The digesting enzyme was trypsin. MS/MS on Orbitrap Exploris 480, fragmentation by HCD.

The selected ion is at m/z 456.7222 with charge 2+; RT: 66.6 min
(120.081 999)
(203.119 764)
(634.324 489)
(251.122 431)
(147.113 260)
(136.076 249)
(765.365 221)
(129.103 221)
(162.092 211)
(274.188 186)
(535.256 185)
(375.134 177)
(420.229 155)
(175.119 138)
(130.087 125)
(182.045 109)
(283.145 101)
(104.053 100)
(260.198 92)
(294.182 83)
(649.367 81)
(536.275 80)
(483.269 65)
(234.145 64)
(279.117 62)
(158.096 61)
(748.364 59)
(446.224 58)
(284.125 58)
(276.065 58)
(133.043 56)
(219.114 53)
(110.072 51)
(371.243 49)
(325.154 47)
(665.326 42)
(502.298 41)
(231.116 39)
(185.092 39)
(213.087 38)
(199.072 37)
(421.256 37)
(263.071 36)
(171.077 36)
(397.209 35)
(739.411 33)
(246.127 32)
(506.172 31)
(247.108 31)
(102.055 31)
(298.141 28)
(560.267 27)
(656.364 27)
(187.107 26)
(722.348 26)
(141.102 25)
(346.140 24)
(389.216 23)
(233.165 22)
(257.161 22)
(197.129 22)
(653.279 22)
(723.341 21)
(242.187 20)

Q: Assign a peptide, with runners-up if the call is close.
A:
1. FMVDC(cam)LK, 0.99

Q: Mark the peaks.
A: M immonium 104.053, F immonium 120.081, y1-H2O 129.103, y1-NH3 130.087, C(cam) immonium 133.043, y1 147.113, MV internal 231.116, y2-H2O 242.187, a2 251.122, y2 260.198, DC(cam) internal 276.065, b2 279.117, VDC(cam) internal 375.134, y3 420.229, MVDC(cam) internal 506.172, y4 535.256, y5 634.324, y6 765.365

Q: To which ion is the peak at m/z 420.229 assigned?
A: Ion: y3. m/z: 420.229. Corresponds to the last 3 residues (CLK), charge 1+.

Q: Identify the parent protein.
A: Malate dehydrogenase (A0A8R2AN23), residues 12 to 18.

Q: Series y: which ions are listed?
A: y1, y2, y3, y4, y5 and y6.

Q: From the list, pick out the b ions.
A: b2.